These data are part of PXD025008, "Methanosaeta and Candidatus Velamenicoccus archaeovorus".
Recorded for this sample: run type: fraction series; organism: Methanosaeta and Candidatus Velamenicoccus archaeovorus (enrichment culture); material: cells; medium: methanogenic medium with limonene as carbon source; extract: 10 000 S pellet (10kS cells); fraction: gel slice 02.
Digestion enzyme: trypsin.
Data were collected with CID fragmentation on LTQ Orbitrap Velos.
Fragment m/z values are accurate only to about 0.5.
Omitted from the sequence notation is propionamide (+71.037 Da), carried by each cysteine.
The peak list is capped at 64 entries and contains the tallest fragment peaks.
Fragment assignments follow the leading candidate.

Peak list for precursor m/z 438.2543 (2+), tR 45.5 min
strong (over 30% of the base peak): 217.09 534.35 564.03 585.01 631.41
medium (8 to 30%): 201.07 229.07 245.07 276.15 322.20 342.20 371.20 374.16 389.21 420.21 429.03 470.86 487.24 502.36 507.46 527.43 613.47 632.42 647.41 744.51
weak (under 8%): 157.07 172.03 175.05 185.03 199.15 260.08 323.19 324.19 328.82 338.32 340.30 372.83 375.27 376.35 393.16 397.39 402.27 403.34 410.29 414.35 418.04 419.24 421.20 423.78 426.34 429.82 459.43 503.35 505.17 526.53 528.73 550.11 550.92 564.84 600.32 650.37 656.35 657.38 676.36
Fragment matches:
157.07  y(1)-H2O
175.05  y(1)
217.09  a(2)
245.07  b(2)
276.15  y(2)
371.20  y(3)-H2O
374.16  b(3)
375.27  b(3)+i
389.21  y(3)
487.24  b(4)
502.36  y(4)
503.35  y(4)+i
600.32  b(5)
631.41  y(5)
632.42  y(5)+i
744.51  y(6)
Potential peptides:
#1 MLEILTR - 99%
PTMs: none | Calculated monoisotopic mass: 874.4946 Da | Explained intensity: 43% | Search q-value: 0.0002 | Neutral mass: 874.494 Da | Residues the ladder does not order: none